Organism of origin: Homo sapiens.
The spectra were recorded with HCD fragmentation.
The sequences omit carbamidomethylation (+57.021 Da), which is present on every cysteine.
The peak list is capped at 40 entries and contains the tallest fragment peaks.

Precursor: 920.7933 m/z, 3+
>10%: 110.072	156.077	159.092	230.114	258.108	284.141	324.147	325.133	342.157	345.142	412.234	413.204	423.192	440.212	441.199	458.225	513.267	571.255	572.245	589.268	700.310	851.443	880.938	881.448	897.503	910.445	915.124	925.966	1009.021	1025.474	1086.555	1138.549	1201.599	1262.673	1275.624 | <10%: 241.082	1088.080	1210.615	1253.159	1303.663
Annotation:
156.077	y1 +H
342.157	y2 +W
700.310	y5 +TQE
910.445	y7 +PI
1025.474	y8 +D
1138.549	y9 +L
1275.624	y10 +H
880.938	y14^2
1086.555	y17^2 +PWK
258.108	b2 +QE
345.142	b3 +S
458.225	b4 +L
589.268	b5 +M
925.966	b15^2
324.147	y2-18
241.082	b2-17
440.212	b4-18
441.199	b4-17
571.255	b5-18
572.245	b5-17
1201.599	b20-17^2
230.114	a2
915.124	precursor-17^3
284.141	int. PW
412.234	int. PWK
110.072	imm. H
159.092	imm. W
Sequence: QESLMPWKPQLFHLDPITQEWH 99%
Mods: none | Error: +1.8 ppm | Intensity explained: 82% | Bond coverage: 12 of 21 | Protein match: Oxysterol-binding protein-related protein 5 (OSBPL5, Q9H0X9) | Protein positions: 685-706 | Taxon: Homo sapiens | Measured neutral mass: 2759.358 Da | Order not shown by the fragments: Q1-E2, P6-K8, P9-F12, P16-I17, T18-E20